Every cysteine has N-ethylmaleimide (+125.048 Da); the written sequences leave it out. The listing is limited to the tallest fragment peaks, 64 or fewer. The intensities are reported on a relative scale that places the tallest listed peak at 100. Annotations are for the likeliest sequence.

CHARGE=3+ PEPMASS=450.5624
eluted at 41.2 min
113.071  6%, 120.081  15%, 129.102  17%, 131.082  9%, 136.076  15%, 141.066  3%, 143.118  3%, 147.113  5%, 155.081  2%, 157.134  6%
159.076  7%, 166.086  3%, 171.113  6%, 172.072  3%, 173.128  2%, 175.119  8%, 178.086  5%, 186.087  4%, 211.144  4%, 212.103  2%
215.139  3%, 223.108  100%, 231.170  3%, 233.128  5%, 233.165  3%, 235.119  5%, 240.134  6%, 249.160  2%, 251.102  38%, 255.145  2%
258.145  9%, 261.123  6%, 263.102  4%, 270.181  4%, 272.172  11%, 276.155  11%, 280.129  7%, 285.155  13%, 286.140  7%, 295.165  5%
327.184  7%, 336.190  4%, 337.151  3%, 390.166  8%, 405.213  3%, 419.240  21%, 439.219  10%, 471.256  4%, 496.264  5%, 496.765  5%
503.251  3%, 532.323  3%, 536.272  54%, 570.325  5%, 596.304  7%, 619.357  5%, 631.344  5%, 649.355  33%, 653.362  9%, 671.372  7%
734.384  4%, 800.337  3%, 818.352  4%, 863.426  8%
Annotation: 175.119 y1 +R; 272.172 y2 +P; 419.240 y3 +F; 532.323 y4 +I; 619.357 y5 +S; 734.384 y6 +D; 863.426 y7 +E; 496.264 y8^2+ +K; 596.304 y10^2+ +AE; 159.076 b2 +GT; 818.352 b8; 255.145 y2-17; 141.066 b2-18; 212.103 b3-18; 800.337 b8-18; 131.082 a2; 120.081 immonium F; 496.765 y8^2+ iso1
Leading candidate: GTAEKEDSIFPR 99%
PTMs: none
Mass error: +2.3 ppm
Bond coverage: 9 of 11
Protein: Innexin-2 (inx-2, Q9U3K5)
Protein positions: 227-238
Measured neutral mass: 1348.665 Da
Residues whose order the peaks leave open: G1-T2, A3-E4

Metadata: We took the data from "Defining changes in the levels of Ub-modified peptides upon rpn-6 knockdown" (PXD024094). This one is from Caenorhabditis elegans. Sample details: material: whole worms; genotype: wild type; time: day 5 of adulthood; extract: diGly (K-ε-GG) peptide enrichment; treatment: vector RNAi (control). For digestion, trypsin was used. These are HCD spectra acquired on Q Exactive HF.